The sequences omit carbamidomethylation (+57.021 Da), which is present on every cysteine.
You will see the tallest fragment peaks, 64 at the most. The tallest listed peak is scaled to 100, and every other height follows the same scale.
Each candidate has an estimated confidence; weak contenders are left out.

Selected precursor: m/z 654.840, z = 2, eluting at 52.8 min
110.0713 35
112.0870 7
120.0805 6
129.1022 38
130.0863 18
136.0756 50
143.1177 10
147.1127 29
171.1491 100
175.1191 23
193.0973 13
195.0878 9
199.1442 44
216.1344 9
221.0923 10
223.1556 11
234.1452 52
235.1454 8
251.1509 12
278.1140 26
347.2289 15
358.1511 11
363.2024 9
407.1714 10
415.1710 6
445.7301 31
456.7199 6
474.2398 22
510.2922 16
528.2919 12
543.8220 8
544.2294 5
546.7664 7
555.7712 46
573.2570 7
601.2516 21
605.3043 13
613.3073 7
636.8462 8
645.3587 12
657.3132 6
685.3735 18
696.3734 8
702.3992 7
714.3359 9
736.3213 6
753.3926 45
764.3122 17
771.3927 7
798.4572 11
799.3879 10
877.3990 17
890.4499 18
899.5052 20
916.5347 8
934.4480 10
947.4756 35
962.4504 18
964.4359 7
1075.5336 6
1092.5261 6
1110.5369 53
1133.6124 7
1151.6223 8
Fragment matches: a2+ at 171.15, y9+ at 1110.54, y2+ at 234.15, Y immonium at 136.08, y9++ at 555.77, y6+ at 753.39, b2+ at 199.14, y1-H2O+ at 129.10, y8+ at 947.48, H immonium at 110.07, y7++ at 445.73, y1+ at 147.11, y8++ at 474.24, y7+ at 890.45, b8+ at 962.45, y1-NH3+ at 130.09, y4+ at 510.29, y3+ at 347.23, internal-YG-CO at 193.10, y10++ at 605.30, internal-YGH at 358.15, internal-GWY at 407.17, internal-YG at 221.09, b7+ at 799.39, internal-GH at 195.09, y2-H2O+ at 216.13, y5+ at 696.37, b6+ at 613.31, a7+ at 771.39, y9-H2O++ at 546.77, b9+ at 1075.53, y9-H2O+ at 1092.53, internal-YGHG at 415.17, internal-HGWY at 544.23
Interpretation: VVYGHGWYLSK
Reliability: 0.99
Could also be: -
Molecular formula: C64H89N15O15 | Monoisotopic mass: 1307.6663 Da | Explained intensity: 70% | Bonds covered: 10 of 10 | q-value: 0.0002 | Observed mass: 1307.665 Da | Order not shown by the fragments: none

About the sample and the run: Protease used: trypsin. Instrument: Orbitrap Exploris 480 (fragmentation by HCD).